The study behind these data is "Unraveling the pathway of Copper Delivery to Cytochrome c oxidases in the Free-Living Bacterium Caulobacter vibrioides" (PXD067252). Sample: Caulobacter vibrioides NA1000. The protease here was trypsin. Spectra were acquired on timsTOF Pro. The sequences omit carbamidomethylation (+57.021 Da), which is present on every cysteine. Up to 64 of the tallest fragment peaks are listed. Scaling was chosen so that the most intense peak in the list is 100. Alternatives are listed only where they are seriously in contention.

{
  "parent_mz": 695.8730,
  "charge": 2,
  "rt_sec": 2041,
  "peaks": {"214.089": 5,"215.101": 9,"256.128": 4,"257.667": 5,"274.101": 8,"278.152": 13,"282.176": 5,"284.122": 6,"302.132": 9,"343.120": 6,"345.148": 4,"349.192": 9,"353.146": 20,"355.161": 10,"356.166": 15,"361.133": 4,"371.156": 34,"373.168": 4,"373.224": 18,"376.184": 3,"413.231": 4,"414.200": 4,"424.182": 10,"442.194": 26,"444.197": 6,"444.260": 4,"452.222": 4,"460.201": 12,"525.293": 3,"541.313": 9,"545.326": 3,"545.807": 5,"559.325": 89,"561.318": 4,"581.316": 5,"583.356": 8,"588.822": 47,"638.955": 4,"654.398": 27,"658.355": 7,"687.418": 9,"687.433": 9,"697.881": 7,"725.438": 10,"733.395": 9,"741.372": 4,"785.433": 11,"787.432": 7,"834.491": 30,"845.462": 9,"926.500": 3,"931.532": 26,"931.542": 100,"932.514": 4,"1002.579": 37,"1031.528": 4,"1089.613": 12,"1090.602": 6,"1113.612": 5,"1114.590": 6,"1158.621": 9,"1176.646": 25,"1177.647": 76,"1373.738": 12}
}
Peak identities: b2 215.10; int(SAP) 256.13; y2 278.15; b3-H2O 284.12; b3 302.13; y3 349.19; b4-H2O 371.16; int(PFK) 373.22; b5-H2O 442.19; y4-H2O 444.26; b5 460.20; y5 559.33; int(PFKPL) 583.36; y11^2 588.82; int(PFKPLA) 654.40; y6 687.42; y7 834.49; y8 931.54; y9 1002.58; y10 1089.61; b11 1113.61; y11-H2O 1158.62; y11 1176.65
Candidate: DVSSAPFKPLAMK
Est. probability: 0.99
Mods: none; Formula: C63H103N15O18S; Matched intensity: 60%; Bonds covered: 9 of 12; Species: Caulobacter vibrioides; Precursor neutral mass: 1389.731 Da